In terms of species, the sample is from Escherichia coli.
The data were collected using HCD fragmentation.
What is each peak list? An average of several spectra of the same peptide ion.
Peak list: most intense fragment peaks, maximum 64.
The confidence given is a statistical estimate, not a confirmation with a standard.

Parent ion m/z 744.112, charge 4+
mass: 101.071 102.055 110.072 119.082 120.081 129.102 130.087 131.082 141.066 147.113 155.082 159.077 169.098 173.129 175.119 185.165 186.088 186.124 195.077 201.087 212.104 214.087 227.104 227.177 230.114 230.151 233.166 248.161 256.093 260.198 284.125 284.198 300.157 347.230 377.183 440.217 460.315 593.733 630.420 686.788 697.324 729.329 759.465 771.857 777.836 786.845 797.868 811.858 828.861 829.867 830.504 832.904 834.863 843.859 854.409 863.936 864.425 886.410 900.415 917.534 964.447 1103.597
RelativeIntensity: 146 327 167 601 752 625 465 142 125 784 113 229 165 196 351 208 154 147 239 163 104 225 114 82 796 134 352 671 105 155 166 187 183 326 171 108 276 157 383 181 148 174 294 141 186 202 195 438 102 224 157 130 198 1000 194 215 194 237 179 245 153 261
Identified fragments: Imm-Q = 101.071, Imm-E = 102.055, Imm-F = 120.081, y1-H2O = 129.102, y1-NH3 = 130.087, y1 = 147.113, b2-H2O = 212.104, b2 = 230.114, y2-H2O = 230.151, y2 = 248.161, internal GLL = 284.198, internal EGL = 300.157, y3 = 347.230, b3 = 377.183, y4 = 460.315, y6 = 630.420, y7 = 759.465, y8 = 830.504, y9 = 917.534, y11 = 1103.597
Suggested sequence: TQFM[Oxidation]GPEGVANVSLSNIAGESAEGLLVTK + a potassium ion in place of a proton (+37.956 Da) (site open)
Probability correct: 0.90
Organism: Escherichia coli